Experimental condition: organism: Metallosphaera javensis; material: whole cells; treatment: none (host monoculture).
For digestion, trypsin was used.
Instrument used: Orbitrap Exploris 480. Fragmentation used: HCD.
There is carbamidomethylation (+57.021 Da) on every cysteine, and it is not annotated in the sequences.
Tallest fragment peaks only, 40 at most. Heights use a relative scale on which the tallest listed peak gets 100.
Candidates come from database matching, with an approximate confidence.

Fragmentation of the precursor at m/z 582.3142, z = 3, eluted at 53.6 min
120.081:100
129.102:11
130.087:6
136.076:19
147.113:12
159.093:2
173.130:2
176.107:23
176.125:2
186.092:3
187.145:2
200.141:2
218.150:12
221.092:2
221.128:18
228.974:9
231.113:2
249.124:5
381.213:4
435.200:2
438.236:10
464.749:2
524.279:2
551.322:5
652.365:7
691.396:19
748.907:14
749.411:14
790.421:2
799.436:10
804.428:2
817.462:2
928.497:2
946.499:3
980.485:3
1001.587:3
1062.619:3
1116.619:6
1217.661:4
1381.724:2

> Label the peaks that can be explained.
mz,ion
147.113,y1 +K
218.150,y2 +A
381.213,y3 +Y
438.236,y4 +G
551.322,y5 +L
652.365,y6 +T
1062.619,y10
691.396,y12^2 +YR
748.907,y13^2 +D
799.436,y14^2 +T
249.124,b2 +FT
980.485,b8
129.102,y1-H2O
130.087,y1-NH3
200.141,y2-H2O
790.421,y14-H2O^2
231.113,b2-H2O
221.128,a2
221.092,int GY
435.200,int DYR
120.081,immonium F
136.076,immonium Y
749.411,y13^2+i

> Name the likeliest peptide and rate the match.
FTDYRPLSITLGYAK, probability 0.99

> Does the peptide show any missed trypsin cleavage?
There are none.

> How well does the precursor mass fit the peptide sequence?
That is an error of +0.7 ppm, since the calculated m/z is 582.3138.

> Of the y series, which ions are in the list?
y1, y2, y3, y4, y5, y6, y10, y12, y13 and y14.

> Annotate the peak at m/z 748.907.
Peak m/z 748.907 -> y13^2: the last 13 residues (DYRPLSITLGYAK), charge 2+.